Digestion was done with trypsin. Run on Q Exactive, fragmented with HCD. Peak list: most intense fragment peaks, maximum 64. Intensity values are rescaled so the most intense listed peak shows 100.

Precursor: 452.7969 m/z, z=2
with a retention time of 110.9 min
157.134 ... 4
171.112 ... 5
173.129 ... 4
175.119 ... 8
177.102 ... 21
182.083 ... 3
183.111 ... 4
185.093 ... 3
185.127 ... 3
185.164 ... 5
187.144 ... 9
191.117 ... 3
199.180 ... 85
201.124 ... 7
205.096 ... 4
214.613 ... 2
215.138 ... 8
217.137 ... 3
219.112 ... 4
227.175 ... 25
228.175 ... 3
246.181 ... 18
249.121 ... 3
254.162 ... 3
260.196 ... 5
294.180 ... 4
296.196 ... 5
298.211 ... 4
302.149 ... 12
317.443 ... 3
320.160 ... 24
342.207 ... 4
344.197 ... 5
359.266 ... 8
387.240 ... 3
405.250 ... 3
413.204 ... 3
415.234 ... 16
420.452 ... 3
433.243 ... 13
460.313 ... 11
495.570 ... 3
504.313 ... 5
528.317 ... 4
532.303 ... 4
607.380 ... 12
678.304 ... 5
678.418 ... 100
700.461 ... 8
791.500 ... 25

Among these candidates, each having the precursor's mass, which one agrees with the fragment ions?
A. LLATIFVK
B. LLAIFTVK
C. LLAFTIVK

C, sequence LLAFTIVK. b and y ions with a match: 6 for A, 6 for B and 8 for C.

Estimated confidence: high
Assignments: 157.13: int(LA-28), 185.13: int(LA), 187.14: int(TI-28), 191.12: int(AF-28), 199.18: a(2), 215.14: int(TI), 219.11: int(AF), 227.18: b(2), 246.18: y(2), 249.12: int(FT), 298.21: b(3), 302.15: int(AFT-18), 320.16: int(AFT), 359.27: y(3), 433.24: int(LAFT), 460.31: y(4), 528.32: b(5)-18, 607.38: y(5), 678.42: y(6), 791.50: y(7)